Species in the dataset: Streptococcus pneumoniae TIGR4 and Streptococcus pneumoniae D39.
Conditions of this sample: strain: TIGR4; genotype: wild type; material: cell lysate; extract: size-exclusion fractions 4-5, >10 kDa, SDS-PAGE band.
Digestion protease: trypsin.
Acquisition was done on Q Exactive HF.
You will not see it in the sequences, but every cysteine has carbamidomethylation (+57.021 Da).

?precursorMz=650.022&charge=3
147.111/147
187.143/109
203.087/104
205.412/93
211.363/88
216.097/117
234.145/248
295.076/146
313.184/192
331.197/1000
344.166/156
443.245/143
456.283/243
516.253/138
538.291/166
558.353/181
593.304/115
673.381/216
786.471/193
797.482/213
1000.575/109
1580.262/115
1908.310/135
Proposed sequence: M[Oxidation]M[Oxidation]LKPSIDTLLDKVPSK (0.90)
Mods: oxidation on M1 and oxidation on M2
Chemical formula: C85H150N20O27S2
Matched intensity: 60%
Cleavages seen: 7 of 16
Protein's organism: Streptococcus pneumoniae
Order taken from the database: L3-L10, K13-V14
Peak annotations: 147.111 y1 +K; 234.145 y2 +S; 331.197 y3 +P; 558.353 y5 +KV; 673.381 y6 +D; 786.471 y7 +L; 295.076 b2 +M[Oxidation]M[Oxidation]; 313.184 y3-H2O; 516.253 b9-H2O++; 443.245 int IDTL